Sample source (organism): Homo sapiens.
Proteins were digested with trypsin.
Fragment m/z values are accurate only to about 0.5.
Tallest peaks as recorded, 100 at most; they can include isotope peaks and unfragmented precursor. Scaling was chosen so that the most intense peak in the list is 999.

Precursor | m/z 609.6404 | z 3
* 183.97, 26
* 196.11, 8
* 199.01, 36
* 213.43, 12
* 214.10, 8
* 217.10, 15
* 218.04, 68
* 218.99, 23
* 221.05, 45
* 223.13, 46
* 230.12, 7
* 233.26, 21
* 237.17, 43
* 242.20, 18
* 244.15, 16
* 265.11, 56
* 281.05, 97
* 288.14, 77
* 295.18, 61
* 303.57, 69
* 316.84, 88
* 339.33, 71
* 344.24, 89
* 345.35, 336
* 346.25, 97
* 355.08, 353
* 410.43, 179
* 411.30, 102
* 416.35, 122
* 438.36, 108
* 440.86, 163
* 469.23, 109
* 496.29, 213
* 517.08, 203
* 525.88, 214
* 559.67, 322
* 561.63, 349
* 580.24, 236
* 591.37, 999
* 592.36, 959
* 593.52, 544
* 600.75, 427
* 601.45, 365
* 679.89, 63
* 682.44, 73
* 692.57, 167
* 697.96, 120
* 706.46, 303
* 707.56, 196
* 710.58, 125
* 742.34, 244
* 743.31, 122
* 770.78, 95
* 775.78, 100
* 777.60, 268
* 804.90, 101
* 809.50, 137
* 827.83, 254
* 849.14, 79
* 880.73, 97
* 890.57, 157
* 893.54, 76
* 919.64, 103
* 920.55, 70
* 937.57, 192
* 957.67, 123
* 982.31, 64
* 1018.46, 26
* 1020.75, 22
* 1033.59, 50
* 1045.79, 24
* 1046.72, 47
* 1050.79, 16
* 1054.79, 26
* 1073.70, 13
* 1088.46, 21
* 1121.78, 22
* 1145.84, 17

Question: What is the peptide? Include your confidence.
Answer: EHDSQIVQIAM[Oxidation]E[Methyl]AGLR (probable, 90%)

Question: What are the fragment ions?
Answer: 561.63 b10²⁺, 345.35 y3, 559.67 y10²⁺, 706.46 y6, 777.60 y7, 742.34 b13²⁺, 580.24 b5-NH3, 525.88 b9²⁺, 517.08 b9-H2O²⁺, 937.57 b8, 890.57 y8, 809.50 b7, 416.35 y4, 469.23 b4, 770.78 b14²⁺, 682.44 a6, 679.89 y12²⁺, 1033.59 b9-NH3, 1121.78 b10

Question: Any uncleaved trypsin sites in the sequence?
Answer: Zero missed sites.